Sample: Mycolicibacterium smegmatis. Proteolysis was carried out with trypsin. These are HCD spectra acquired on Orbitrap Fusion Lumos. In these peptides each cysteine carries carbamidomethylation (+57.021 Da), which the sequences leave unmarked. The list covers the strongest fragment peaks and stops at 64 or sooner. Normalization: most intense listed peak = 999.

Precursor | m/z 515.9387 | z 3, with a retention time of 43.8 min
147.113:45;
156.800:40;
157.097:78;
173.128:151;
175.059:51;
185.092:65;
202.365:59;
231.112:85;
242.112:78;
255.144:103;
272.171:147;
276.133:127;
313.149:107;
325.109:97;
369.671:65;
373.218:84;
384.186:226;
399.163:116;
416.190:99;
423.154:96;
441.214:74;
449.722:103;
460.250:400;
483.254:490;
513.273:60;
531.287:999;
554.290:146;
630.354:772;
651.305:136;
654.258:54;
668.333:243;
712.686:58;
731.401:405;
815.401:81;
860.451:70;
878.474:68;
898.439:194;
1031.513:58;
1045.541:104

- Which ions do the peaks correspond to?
  a2+ 157.097
b2+ 185.092
b3+ 242.112
y2-NH3+ 255.144
y2+ 272.171
b4+ 313.149
y3+ 373.218
b5+ 384.186
y4+ 460.250
b6+ 483.254
y5-H2O+ 513.273
y5+ 531.287
b7+ 554.290
y6+ 630.354
b8-NH3+ 651.305
b8+ 668.333
y7+ 731.401
b9+ 815.401
y8-H2O+ 860.451
y8+ 878.474
b10-H2O+ 898.439
y10-H2O+ 1045.541

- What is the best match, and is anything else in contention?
  PSGAAVANFTVASTPR - 0.99

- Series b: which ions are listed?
  b2, b3, b4, b5, b6, b7, b8 and b9.

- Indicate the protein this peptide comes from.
  Single-stranded DNA-binding protein (ssb, Q9AFI5), residues 23 to 38.